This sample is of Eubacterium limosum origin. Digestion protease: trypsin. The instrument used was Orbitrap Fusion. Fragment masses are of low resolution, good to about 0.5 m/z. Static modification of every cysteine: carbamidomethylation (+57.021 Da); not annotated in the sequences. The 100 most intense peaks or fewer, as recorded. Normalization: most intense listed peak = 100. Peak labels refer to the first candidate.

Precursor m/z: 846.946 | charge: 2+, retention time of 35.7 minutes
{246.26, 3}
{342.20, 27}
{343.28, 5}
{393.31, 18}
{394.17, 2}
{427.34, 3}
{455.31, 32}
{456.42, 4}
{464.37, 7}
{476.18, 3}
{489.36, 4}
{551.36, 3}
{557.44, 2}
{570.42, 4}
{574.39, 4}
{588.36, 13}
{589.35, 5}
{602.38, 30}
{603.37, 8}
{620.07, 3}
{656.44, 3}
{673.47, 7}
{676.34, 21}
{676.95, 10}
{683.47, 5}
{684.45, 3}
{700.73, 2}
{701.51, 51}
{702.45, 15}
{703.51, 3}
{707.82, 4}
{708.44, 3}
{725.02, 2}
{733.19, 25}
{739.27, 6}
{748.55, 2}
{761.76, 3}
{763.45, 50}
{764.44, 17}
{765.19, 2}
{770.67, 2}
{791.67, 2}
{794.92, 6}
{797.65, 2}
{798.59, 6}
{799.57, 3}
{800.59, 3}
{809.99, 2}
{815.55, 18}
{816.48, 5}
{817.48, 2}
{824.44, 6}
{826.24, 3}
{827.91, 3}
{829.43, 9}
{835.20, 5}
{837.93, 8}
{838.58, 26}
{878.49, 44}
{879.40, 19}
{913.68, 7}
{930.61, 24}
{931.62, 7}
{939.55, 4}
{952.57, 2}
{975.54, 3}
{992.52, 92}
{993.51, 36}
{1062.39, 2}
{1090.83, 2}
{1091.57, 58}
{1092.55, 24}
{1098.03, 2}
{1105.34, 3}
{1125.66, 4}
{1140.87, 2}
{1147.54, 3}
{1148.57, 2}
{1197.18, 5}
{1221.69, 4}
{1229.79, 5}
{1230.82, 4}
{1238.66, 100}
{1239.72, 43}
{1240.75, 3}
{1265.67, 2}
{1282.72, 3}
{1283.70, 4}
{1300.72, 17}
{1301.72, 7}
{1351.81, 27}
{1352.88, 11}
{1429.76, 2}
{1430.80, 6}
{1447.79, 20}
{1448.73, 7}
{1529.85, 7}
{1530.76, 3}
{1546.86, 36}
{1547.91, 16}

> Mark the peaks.
y2 +VK 246.26
y3 +F 393.31
y4 +A 464.37
y5 +S 551.36
y7 +PD 763.45
y8 +D 878.49
y9 +N 992.52
y10 +V 1091.57
y11 +F 1238.66
y12 +I 1351.81
y12^2 676.34
y13^2 +I 733.19
b3 +DII 342.20
b4 +I 455.31
b5 +F 602.38
b6 +V 701.51
b7 +N 815.55
b8 +D 930.61
b11 +PDS 1229.79
b12 +A 1300.72
b13 +F 1447.79
b14 +V 1546.86
y9-17 975.54
y11-17 1221.69
b6-18 683.47
b7-17 798.59
b10-17 1125.66
b12-18 1282.72
b12-17 1283.70
b13-18 1429.76
b13-17 1430.80
b14-17 1529.85
a4 427.34
a5 574.39
a6 673.47
y3+i 394.17
b4+i 456.42
b5+i 603.37
b6-18+i 684.45
b6+i 702.45
y7+i 764.44
b7-17+i 799.57
b7+i 816.48
y8+i 879.40
b8+i 931.62
y9+i 993.51
y10+i 1092.55
b11+i 1230.82
y11+i 1239.72
b12+i 1301.72
y12+i 1352.88
b13+i 1448.73
b14-17+i 1530.76
b14+i 1547.91

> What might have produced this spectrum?
1) DIIIFVNDPDSAFVK 0.99

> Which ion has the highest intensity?
It is y11 at m/z 1238.66: the last 11 residues (FVNDPDSAFVK), charge 1+.

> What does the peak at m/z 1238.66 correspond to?
For m/z 1238.66, the assignment is y11: the last 11 residues (FVNDPDSAFVK), charge 1+.

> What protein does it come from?
V-ATPase E-subunit VatE (B2M23_18735, A0AAC9QX75), residues 127 to 141; the same sequence is also encoded elsewhere (other genes: 1).